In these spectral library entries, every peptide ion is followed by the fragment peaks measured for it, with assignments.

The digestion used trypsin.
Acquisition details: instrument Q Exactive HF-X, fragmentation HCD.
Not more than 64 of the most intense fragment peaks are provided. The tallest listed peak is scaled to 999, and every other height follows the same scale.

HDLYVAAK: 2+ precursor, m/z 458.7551
m/z 102.057 (I 89)
m/z 110.073 (I 387) = imm. H
m/z 120.083 (I 36)
m/z 129.104 (I 388) = y1-18
m/z 130.088 (I 276) = y1-17
m/z 136.078 (I 159) = imm. Y
m/z 141.068 (I 364)
m/z 147.115 (I 467) = y1
m/z 152.036 (I 47)
m/z 157.136 (I 100)
m/z 158.095 (I 120)
m/z 169.063 (I 381)
m/z 169.098 (I 46)
m/z 175.121 (I 72)
m/z 185.131 (I 49)
m/z 186.090 (I 999)
m/z 186.126 (I 180)
m/z 198.090 (I 91)
m/z 199.074 (I 55)
m/z 200.142 (I 104) = y2-18
m/z 201.126 (I 38) = y2-17
m/z 202.089 (I 83)
m/z 214.122 (I 74)
m/z 216.101 (I 292)
m/z 218.153 (I 619) = y2
m/z 230.080 (I 94)
m/z 240.137 (I 207)
m/z 253.096 (I 130) = b2
m/z 276.138 (I 37)
m/z 285.160 (I 64)
m/z 300.160 (I 62)
m/z 301.118 (I 304)
m/z 327.134 (I 111)
m/z 329.151 (I 57)
m/z 331.238 (I 192)
m/z 337.155 (I 121)
m/z 345.145 (I 80)
m/z 400.188 (I 134)
m/z 402.276 (I 178)
m/z 414.203 (I 121)
m/z 419.256 (I 169)
m/z 452.182 (I 42)
m/z 480.178 (I 73)
m/z 497.204 (I 47)
m/z 513.274 (I 39)
m/z 517.304 (I 242)
m/z 529.245 (I 37) = b4
m/z 551.220 (I 42)
m/z 585.343 (I 194)
m/z 585.423 (I 42)
m/z 586.337 (I 58)
m/z 614.323 (I 78)
m/z 628.315 (I 36) = b5
m/z 631.349 (I 561)
m/z 671.436 (I 45)
m/z 698.430 (I 125)
m/z 700.447 (I 115)
m/z 730.419 (I 405)
m/z 740.403 (I 74)
m/z 741.488 (I 65)
m/z 769.466 (I 99)
m/z 827.435 (I 44)
m/z 844.462 (I 45)
m/z 855.434 (I 51)
Estimated probability: 0.98